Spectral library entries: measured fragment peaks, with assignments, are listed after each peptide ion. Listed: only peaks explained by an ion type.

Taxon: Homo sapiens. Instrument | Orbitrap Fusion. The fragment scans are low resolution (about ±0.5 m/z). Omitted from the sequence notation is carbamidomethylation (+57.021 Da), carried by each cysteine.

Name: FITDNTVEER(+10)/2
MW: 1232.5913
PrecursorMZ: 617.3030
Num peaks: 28
167.1 32 y1-H2O
185.1 192 y1
233.1 886 a2
261.1 135 b2
296.2 28 y2-H2O
314.1 179 y2
362.2 21 b3
425.2 29 y3-H2O
443.2 69 y3
459.3 17 b4-H2O
542.3 98 y4
543.3 36 y4 isotope
625.4 22 y5-H2O
643.3 112 y5
644.3 37 y5 isotope
739.3 38 y6-H2O
740.3 52 y6-NH3
741.3 20 y6-NH3 isotope
757.4 336 y6
758.4 106 y6 isotope
855.3 49 y7-NH3
872.4 170 y7
873.3 98 y7 isotope
955.4 141 y8-H2O
973.4 999 y8
974.4 506 y8 isotope
1086.5 53 y9
1087.4 29 y9 isotope
Certainty: very strong, 99%

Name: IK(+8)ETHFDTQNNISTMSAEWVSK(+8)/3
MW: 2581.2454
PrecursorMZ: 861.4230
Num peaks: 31
159.1 317 Imm-W
242.1 375 y2
341.2 227 y3
527.3 379 y4
528.3 158 y4 isotope
617.4 183 b5
638.3 126 y5-H2O
656.3 143 y5
669.0 610 b11++
725.5 254 b12++
727.4 157 y6
764.4 199 b6
814.4 416 y7
815.4 272 y7 isotope
879.4 153 b7
945.4 355 y8
946.5 131 y8 isotope
962.5 143 b8-H2O
980.5 129 b8
1019.5 607 b18-H2O++
1046.5 356 y9
1047.5 209 y9 isotope
1090.5 123 b9-H2O
1108.5 226 b9
1109.4 129 b9 isotope
1133.5 999 y10
1134.5 641 y10 isotope
1222.5 140 b10
1246.6 129 y11
1336.5 181 b11
1337.5 129 b11 isotope
Certainty: very strong, 99%

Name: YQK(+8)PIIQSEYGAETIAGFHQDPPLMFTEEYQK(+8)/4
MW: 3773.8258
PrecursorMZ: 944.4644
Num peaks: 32
265.2 175 y2-H2O
266.1 227 y2-NH3
283.1 219 y2
292.0 547 b2
428.1 136 b3 or y3-H2O
446.3 280 y3
575.3 187 y4
638.3 203 b5
704.3 245 y5
751.4 333 b6
752.5 183 b6 isotope
758.4 145 b13++
805.4 311 y6
806.3 149 y6 isotope
879.5 163 b7
935.3 156 y7-NH3
952.4 395 y7
953.4 172 y7 isotope
988.0 139 y16++
1023.6 228 y17++
1083.5 395 y8
1084.4 278 y8 isotope
1095.5 172 b9
1130.6 324 y19++
1162.1 268 y30+++
1196.6 208 y9
1258.7 306 b10
1293.5 171 y10
1390.6 999 y11
1391.6 648 y11 isotope
1505.6 138 y12
1506.6 156 y12 isotope
Certainty: very strong, 99%

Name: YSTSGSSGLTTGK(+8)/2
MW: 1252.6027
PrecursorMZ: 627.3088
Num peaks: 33
155.1 99 y1
194.1 52 y2-H2O
212.1 314 y2
223.1 852 a2
233.1 429 b2-H2O
251.1 384 b2
295.2 43 y3-H2O
313.2 455 y3
334.1 270 b3-H2O
352.2 52 b3
396.2 69 y4-H2O
414.2 592 y4
415.2 73 y4 isotope
421.1 61 b4-H2O
493.4 294 y11-H2O++
584.3 358 y6
585.3 83 y6 isotope
671.4 365 y7
672.3 91 y7 isotope
758.4 457 y8
759.3 141 y8 isotope
797.4 120 y9-H2O
815.4 999 y9
816.4 403 y9 isotope
884.4 134 y10-H2O
902.4 930 y10
903.4 405 y10 isotope
985.4 75 y11-H2O
1003.5 737 y11
1004.5 327 y11 isotope
1072.5 116 y12-H2O
1090.6 432 y12
1091.5 254 y12 isotope
Certainty: very strong, 99%

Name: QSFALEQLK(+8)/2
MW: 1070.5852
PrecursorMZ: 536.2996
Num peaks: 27
120.0 999 Imm-F
137.1 240 y1-H2O
155.1 164 y1
188.1 85 a2
216.1 85 b2
268.1 167 y2
345.1 68 b3-H2O
346.1 158 b3-NH3
378.2 55 y3-H2O
379.2 133 y3-NH3
396.2 101 y3
416.2 137 b4-H2O
507.2 106 y4-H2O
525.3 213 y4
526.3 82 y4 isotope
527.5 304 precursor-H2O++
529.3 77 b5-H2O
530.3 89 b5-NH3
638.4 292 y5
639.4 109 y5 isotope
658.3 294 b6-H2O
709.4 255 y6
710.3 104 y6 isotope
786.4 107 b7-H2O
856.5 153 y7
857.5 76 y7 isotope
943.6 57 y8
Certainty: very strong, 99%

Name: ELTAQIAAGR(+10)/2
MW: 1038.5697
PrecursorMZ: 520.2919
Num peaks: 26
167.1 105 y1-H2O
185.2 390 y1
215.2 999 a2
224.1 116 y2-H2O
225.1 267 b2-H2O or y2-NH3
242.2 223 y2
243.1 252 b2
295.2 113 y3-H2O
313.2 304 y3
326.2 459 b3-H2O
344.2 84 b3
384.2 779 y4
385.2 122 y4 isotope
397.2 162 b4-H2O
497.3 859 y5
498.3 171 y5 isotope
525.4 54 b5-H2O
608.4 270 y6-NH3
609.3 80 y6-NH3 isotope
625.4 737 y6
626.3 190 y6 isotope
679.4 60 y7-NH3
696.4 647 y7
697.4 228 y7 isotope
779.5 51 y8-H2O
797.5 910 y8
Certainty: very strong, 99%